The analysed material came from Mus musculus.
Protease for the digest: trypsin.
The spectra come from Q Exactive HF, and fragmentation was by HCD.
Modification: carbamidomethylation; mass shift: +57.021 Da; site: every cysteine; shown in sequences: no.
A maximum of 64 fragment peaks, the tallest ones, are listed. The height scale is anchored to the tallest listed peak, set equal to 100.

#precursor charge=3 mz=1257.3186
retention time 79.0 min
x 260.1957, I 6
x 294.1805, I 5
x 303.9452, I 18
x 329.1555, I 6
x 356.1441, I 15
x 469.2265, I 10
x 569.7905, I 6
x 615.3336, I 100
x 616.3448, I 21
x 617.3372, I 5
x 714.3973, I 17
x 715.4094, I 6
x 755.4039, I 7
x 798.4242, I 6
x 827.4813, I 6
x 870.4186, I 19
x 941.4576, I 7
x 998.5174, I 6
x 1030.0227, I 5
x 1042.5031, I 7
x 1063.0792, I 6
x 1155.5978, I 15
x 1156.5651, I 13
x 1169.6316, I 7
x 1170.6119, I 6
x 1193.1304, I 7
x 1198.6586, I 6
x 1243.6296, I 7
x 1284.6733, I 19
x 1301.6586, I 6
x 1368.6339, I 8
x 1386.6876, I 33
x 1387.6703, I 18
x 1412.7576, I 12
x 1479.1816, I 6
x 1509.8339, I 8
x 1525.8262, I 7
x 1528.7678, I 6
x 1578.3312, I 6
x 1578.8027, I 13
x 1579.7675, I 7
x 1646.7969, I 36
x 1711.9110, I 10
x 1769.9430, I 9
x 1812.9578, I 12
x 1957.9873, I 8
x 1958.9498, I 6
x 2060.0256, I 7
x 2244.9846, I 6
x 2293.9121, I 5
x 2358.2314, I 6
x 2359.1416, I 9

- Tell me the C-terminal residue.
  Lysine, symbol K.

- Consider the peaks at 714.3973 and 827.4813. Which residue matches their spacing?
  That is a gap of 113.0840, so it matches leucine or isoleucine (L/I) (residue mass 113.0841).

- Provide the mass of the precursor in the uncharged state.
  That works out to 3768.934 Da: (m/z − 1.00728) × 3.

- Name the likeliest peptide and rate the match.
  RGDEIALDATISGSPYPTITWIKDENVIVPEEIK
Match confidence: 0.99

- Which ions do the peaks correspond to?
  260.20: y2
329.16: b3
356.14: internal PEE
469.23: internal PEEI
569.79: b11-17^2
615.33: y5
714.40: y6
755.40: b7
827.48: y7
870.42: b8
941.46: b9
1030.02: b20^2
1042.50: b10
1155.60: b11
1169.63: y10
1170.61: b22-18^2
1243.63: b23^2
1284.67: y11
1386.69: b14
1412.76: y12
1525.83: y13
1528.77: b28^2
1578.33: b29^2
1646.80: b16
1711.91: y14
1769.94: y32-18^2
1812.96: y15
1957.99: b19
2358.23: b22

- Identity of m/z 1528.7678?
  mz=1528.7678; ion=b28^2; description=the first 28 residues (RGDEIALDATISGSPYPTITWIKDENVI), charge 2+

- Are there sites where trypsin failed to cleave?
  2 found, after R1 and K23.